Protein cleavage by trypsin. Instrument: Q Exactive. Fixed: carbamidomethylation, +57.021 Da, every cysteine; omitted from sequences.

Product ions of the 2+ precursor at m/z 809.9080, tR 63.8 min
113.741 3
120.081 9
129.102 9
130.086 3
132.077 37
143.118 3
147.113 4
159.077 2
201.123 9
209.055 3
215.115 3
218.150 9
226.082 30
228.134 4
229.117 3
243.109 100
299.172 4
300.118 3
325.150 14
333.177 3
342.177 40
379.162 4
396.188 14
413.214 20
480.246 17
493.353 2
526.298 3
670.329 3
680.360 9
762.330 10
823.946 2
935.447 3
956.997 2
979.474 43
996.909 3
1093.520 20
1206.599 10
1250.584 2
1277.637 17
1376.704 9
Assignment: NQVALNPSN(+0.98)TVFDAK
How sure: fairly high, 95%
Other possibilities: none
PTMs: deamidation on N9
Elemental formula: C70H111N19O25
Monoisotopic mass: 1617.7999 Da
Precursor mass error: +1.0 ppm
Marked peaks: 243.109 is b2; 979.474 is y9; 342.177 is b3; 226.082 is b2-NH3; 1093.520 is y10; 413.214 is b4; 1277.637 is y12; 480.246 is y4; 325.150 is b3-NH3; 396.188 is b4-NH3; 1206.599 is y11; 680.360 is y6; 120.081 is imm F; 129.102 is y1-H2O; 1376.704 is y13; 218.150 is y2; 201.123 is y2-NH3; 299.172 is int. QVA; 147.113 is y1; 228.134 is int. QV; 333.177 is y3; 526.298 is b5; 300.118 is int. PSN(+0.98); 130.086 is y1-NH3; 215.115 is a2